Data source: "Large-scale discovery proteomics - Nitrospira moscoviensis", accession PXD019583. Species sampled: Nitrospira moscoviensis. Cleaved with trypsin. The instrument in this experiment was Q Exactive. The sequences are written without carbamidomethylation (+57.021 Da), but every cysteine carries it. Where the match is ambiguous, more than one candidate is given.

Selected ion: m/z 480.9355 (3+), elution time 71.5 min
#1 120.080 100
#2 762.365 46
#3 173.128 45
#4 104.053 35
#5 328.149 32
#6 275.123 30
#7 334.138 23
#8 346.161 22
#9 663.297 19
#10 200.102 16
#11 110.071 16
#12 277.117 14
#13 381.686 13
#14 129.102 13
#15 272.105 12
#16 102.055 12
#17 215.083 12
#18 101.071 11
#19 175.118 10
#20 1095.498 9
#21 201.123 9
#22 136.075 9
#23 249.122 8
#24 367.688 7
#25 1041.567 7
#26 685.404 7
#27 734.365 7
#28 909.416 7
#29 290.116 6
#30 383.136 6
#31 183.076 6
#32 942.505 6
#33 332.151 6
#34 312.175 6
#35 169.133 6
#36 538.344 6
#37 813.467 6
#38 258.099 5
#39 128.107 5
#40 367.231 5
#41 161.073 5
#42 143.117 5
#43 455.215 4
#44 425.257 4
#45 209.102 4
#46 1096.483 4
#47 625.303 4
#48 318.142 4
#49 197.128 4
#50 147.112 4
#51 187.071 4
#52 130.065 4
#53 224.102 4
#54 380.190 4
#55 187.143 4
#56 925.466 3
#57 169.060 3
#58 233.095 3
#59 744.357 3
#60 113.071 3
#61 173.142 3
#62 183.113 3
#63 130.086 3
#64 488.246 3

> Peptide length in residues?
12 amino acid residues.

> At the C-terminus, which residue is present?
Arginine, i.e. R.

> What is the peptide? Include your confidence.
TVAQVEQFLLHR - 99%

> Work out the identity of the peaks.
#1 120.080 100 [imm. F]
#2 762.365 46 [?]
#3 173.128 45 [a2]
#4 104.053 35 [?]
#5 328.149 32 [?]
#6 275.123 30 [?]
#7 334.138 23 [?]
#8 346.161 22 [?]
#9 663.297 19 [?]
#10 200.102 16 [?]
#11 110.071 16 [imm. H]
#12 277.117 14 [?]
#13 381.686 13 [?]
#14 129.102 13 [?]
#15 272.105 12 [?]
#16 102.055 12 [imm. E]
#17 215.083 12 [?]
#18 101.071 11 [imm. Q]
#19 175.118 10 [y1]
#20 1095.498 9 [?]
#21 201.123 9 [b2]
#22 136.075 9 [?]
#23 249.122 8 [?]
#24 367.688 7 [?]
#25 1041.567 7 [y8]
#26 685.404 7 [y5]
#27 734.365 7 [?]
#28 909.416 7 [?]
#29 290.116 6 [?]
#30 383.136 6 [?]
#31 183.076 6 [?]
#32 942.505 6 [y7]
#33 332.151 6 [?]
#34 312.175 6 [y2]
#35 169.133 6 [?]
#36 538.344 6 [y4]
#37 813.467 6 [y6]
#38 258.099 5 [?]
#39 128.107 5 [?]
#40 367.231 5 [?]
#41 161.073 5 [?]
#42 143.117 5 [?]
#43 455.215 4 [?]
#44 425.257 4 [y3]
#45 209.102 4 [?]
#46 1096.483 4 [?]
#47 625.303 4 [?]
#48 318.142 4 [?]
#49 197.128 4 [?]
#50 147.112 4 [?]
#51 187.071 4 [?]
#52 130.065 4 [?]
#53 224.102 4 [?]
#54 380.190 4 [?]
#55 187.143 4 [?]
#56 925.466 3 [y7-NH3]
#57 169.060 3 [?]
#58 233.095 3 [?]
#59 744.357 3 [?]
#60 113.071 3 [?]
#61 173.142 3 [?]
#62 183.113 3 [b2-H2O]
#63 130.086 3 [?]
#64 488.246 3 [?]